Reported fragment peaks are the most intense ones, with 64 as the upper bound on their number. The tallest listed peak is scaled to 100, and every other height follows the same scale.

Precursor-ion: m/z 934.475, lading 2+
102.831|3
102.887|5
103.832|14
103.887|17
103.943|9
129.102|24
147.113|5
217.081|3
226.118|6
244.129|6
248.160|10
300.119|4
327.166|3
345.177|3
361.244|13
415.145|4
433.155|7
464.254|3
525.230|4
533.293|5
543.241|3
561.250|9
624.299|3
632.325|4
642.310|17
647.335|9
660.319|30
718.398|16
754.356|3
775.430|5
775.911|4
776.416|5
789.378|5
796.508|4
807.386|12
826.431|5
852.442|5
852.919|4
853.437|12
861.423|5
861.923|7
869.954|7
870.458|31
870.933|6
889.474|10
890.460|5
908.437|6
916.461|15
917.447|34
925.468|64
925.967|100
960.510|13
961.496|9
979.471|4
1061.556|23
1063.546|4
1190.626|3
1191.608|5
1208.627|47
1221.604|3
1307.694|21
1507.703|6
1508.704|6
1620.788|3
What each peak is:
147.113 → y(1) +K
248.160 → y(2) +T
361.244 → y(3) +L
533.293 → y(5) +GD
647.335 → y(6) +N
775.430 → y(7) +K
889.474 → y(8) +N
960.510 → y(9) +A
1061.556 → y(10) +T
1208.627 → y(11) +F
1307.694 → y(12) +V
718.398 → y(13) 2+ +K
775.911 → y(14) 2+ +D
826.431 → y(15) 2+ +T
869.954 → y(16) 2+ +S
217.081 → b(2) +ES
433.155 → b(4) +TD
561.250 → b(5) +K
660.319 → b(6) +V
807.386 → b(7) +F
908.437 → b(8) +T
979.471 → b(9) +A
1221.604 → b(11) +NK
1507.703 → b(14) +NGD
754.356 → b(14) 2+
1620.788 → b(15) +L
861.423 → b(16) 2+ +T
129.102 → y(1)-H2O
1190.626 → y(11)-H2O
1191.608 → y(11)-NH3
300.119 → b(3)-H2O
415.145 → b(4)-H2O
543.241 → b(5)-H2O
642.310 → b(6)-H2O
789.378 → b(7)-H2O
632.325 → a(6)
925.468 → p-H2O 2+
925.967 → p-NH3 2+
244.129 → internal DK
327.166 → internal TDK-H2O
345.177 → internal TDK
776.416 → y(14) 2+ isotope
861.923 → b(16) 2+ isotope
1508.704 → b(14) isotope
Peptide call: ESTDKVFTANKNGDLTK, secure, 99%
PTMs: none; Formula: C79H130N22O30; Monoisotopic mass: 1866.9323 Da; Explained intensity: 74%; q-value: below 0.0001; Organism: Bacteroides intestinalis; Order not fixed by the main ion series: G13-D14

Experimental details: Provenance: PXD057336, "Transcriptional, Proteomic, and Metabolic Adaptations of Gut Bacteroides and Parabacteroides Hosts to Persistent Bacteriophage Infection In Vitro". The digestion used trypsin. Mass spectrometer Orbitrap Exploris 480, fragmentation HCD.